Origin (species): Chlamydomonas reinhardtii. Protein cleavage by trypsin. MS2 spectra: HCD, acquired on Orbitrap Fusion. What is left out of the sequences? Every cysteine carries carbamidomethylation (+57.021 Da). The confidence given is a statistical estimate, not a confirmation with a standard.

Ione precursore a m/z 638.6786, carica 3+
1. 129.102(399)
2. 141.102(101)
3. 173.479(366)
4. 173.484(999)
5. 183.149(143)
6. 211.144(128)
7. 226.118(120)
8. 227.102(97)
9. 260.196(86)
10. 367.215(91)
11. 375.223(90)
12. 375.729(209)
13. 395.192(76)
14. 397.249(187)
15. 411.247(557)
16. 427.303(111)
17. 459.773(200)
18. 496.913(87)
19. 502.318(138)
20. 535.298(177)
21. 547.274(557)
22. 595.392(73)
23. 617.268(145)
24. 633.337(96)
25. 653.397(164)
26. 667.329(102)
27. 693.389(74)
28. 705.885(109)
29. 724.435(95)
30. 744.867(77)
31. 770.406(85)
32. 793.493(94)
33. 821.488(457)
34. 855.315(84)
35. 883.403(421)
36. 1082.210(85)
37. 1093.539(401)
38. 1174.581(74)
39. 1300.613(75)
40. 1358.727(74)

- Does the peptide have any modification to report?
  No.

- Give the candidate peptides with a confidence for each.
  {"KGLKPEPAPLSEYEDKL": "99%"}

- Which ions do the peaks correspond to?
  411.247,b8++
547.274,y9++
821.488,b8+
883.403,y7+
1093.539,y9+
375.729,b7++
459.773,b9++
653.397,b6+
183.149,int. PL-CO
211.144,int. PL
427.303,b4+
705.885,b13++
667.329,y5+
141.102,b3-H2O++
227.102,int. PE
793.493,a8+
367.215,b7-NH3++
375.223,y3+
260.196,y2+
770.406,b14++
395.192,int. PEPA

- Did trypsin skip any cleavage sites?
  The enzyme failed to cut after K1 and K16, giving a count of 2.

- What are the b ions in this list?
  b4, b6, b7, b8, b9, b13 and b14.

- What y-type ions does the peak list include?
  y2, y3, y5, y7 and y9.